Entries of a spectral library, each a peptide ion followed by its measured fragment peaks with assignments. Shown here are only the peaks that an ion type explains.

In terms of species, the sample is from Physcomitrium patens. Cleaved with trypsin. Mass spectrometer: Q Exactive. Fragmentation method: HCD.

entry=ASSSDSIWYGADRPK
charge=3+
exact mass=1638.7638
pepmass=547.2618
peak|m/z|Relative|annotation
1|129.066|8|int. GA
2|129.102|6|y1-H2O
3|131.081|65|a2
4|136.076|74|imm. Y
5|141.065|6|b2-H2O
6|147.076|14|int. SS-CO
7|147.113|6|y1
8|157.061|6|int. SS-H2O
9|159.076|40|b2
10|159.092|51|imm. W
11|175.071|18|int. SS
12|203.065|7|int. SD
13|228.098|8|b3-H2O
14|244.165|8|y2
15|272.087|12|int. SSD-H2O
16|290.097|15|int. SSD
17|377.128|18|int. SSSD
18|400.192|7|int. GADR
19|400.266|16|y3
20|403.710|5|y7++
21|496.749|13|y8++
22|515.288|8|y4
23|553.289|6|y9++
24|586.334|11|y5
25|596.808|10|y10++
26|626.325|5|y6-NH3
27|643.352|100|y6
28|654.319|9|y11++
29|688.830|5|y12-H2O++
30|697.837|14|y12++
31|741.354|28|y13++
32|784.867|13|y14++
33|788.411|11|y7-H2O
34|806.417|83|y7
35|992.497|72|y8
36|1105.578|5|y9
ID confidence: confident